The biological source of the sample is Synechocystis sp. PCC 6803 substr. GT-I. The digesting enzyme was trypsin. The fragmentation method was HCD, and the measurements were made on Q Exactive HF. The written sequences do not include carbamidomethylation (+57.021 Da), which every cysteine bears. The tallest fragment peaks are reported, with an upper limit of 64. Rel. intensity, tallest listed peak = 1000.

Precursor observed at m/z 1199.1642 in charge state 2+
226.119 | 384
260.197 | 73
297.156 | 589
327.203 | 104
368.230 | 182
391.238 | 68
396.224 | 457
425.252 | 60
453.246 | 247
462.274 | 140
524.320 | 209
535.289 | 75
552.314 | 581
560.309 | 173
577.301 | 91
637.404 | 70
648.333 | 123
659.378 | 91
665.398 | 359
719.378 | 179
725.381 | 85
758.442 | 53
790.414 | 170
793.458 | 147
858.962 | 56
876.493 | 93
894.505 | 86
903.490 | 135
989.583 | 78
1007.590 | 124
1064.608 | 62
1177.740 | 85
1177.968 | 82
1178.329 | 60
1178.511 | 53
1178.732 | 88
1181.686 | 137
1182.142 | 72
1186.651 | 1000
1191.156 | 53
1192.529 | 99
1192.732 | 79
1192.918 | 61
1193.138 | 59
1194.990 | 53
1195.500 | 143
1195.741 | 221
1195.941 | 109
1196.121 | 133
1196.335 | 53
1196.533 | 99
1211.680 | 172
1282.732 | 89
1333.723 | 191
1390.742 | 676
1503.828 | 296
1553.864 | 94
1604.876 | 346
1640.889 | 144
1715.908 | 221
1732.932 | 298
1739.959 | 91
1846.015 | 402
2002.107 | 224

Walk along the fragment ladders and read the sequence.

The precursor at m/z 1199.1642, charge 2+, has a neutral mass of 2396.314 Da.

Beginning at water plus a proton (19.018), read the y ions from the C-terminus:
y2 260.197: +241.179 = a gap, perhaps K + L/I
y3 391.238: +131.041 = M
y4 462.274: +71.036 = A
y5 577.301: +115.027 = D
y6 648.333: +71.032 = A
y7 719.378: +71.045 = A
y8 790.414: +71.036 = A
y9 903.490: +113.076 = L/I
y ion 1186.651: +283.161 = a gap, left open
y ion 1333.723: +147.072 = F
y ion 1390.742: +57.019 = G
y ion 1503.828: +113.086 = L/I
y ion 1604.876: +101.048 = T
y ion 1732.932: +128.056 = Q
y ion 1846.015: +113.083 = L/I
y ion 2002.107: +156.092 = a gap, perhaps R, or G + V
From: last y ion; to: whole peptide (MH+); difference: 395.21 = a gap, left open

b ladder as read from the N-terminus, with a proton (1.007) as the base:
b2 226.119: +225.112 = a gap, perhaps P + Q
b3 297.156: +71.037 = A
b4 396.224: +99.068 = V
b5 453.246: +57.022 = G
b6 552.314: +99.068 = V
b7 665.398: +113.084 = L/I
b8 793.458: +128.060 = Q
b9 894.505: +101.047 = T
b10 1007.590: +113.085 = L/I
b11 1064.608: +57.018 = G
b12 1211.680: +147.072 = F

Together the steps give {225.112}AVGVLQTLGF{283.161}LAAADAM{241.179}, with each open stretch written as its mass. Any L could be I.

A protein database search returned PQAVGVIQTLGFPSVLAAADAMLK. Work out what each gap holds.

225.112 Da is PQ, whose residues add up to 225.111.
283.161 Da is PSV, whose residues add up to 283.153.
241.179 Da is LK, whose residues add up to 241.179.
The peptide's calculated mass is 2396.314 Da.

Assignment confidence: very high, 99%
Interpreted peaks: 260.197 y2; 391.238 y3; 462.274 y4; 577.301 y5; 648.333 y6; 719.378 y7; 790.414 y8; 903.490 y9; 1186.651 y12; 1333.723 y13; 1390.742 y14; 1503.828 y15; 1604.876 y16; 1732.932 y17; 1846.015 y18; 2002.107 y20; 226.119 b2; 297.156 b3; 396.224 b4; 453.246 b5; 552.314 b6; 665.398 b7; 793.458 b8; 894.505 b9; 1007.590 b10; 1064.608 b11; 1211.680 b12; 1715.908 y17-NH3; 535.289 b6-NH3; 876.493 b9-H2O; 989.583 b10-H2O; 368.230 a4; 425.252 a5; 524.320 a6; 637.404 a7; 327.203 int AVGV